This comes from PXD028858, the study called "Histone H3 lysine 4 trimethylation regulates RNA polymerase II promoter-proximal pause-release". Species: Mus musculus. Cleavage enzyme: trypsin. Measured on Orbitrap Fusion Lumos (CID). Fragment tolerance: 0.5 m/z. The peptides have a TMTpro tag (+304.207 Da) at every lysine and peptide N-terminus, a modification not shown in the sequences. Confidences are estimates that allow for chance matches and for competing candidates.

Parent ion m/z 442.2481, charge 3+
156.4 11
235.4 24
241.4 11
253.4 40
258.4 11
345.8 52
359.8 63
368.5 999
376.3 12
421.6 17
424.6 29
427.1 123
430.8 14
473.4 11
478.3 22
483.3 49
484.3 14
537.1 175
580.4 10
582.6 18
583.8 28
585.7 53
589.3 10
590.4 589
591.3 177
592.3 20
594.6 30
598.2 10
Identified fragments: 478.3 y4, 368.5 y6²⁺, 590.4 b3, 424.6 b5²⁺, 537.1 b7²⁺, 591.3 b3 13C
Potential peptides:
- AVDTRPQPH, 98%
Intensity explained: 76%; Backbone bonds with an ion: 3 of 8; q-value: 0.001; Measured neutral mass: 1323.722 Da; Residues whose order the peaks leave open: A1-D3, T4-R5, P6-Q7, P8-H9